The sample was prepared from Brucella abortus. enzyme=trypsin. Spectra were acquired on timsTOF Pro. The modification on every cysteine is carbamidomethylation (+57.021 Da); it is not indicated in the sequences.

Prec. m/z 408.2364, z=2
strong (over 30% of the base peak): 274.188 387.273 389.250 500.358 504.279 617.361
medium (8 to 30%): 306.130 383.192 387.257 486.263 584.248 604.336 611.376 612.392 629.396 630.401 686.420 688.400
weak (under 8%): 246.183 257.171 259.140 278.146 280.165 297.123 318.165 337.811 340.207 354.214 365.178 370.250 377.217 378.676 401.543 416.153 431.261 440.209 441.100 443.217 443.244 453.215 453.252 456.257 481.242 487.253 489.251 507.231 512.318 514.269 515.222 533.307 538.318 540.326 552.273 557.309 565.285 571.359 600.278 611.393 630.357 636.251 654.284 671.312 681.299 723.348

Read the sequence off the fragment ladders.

Precursor at m/z 408.2364 and 2+, hence neutral mass 814.458 Da.

The y series is read from the C-terminus and starts from water plus a proton (19.018):
y2 274.188: +255.170 = a mass that would fit R + V
y3 387.273: +113.085 = L/I
y4 500.358: +113.085 = L/I
y5 629.396: +129.038 = E
y6 686.420: +57.024 = G
Taking the last y ion from MH+ leaves 129.05 = E

That gives EGELL<255.170>; these steps do not settle the rest. Any L could be I.

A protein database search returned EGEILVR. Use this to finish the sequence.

The gap of 255.170 is VR, calculated 255.170.
Total: 814.455 Da calculated, 814.458 Da from the precursor.

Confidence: secure, 99%
Peak annotations: 387.273 y3 | 500.358 y4 | 274.188 y2 | 686.420 y6 | 629.396 y5 | 611.393 y5-H2O | 370.250 y3-NH3
Further peaks fit a co-eluting peptide: EAIDLTR (2+), giving 389.250 y3 | 504.279 y4 | 617.361 y5 | 688.400 y6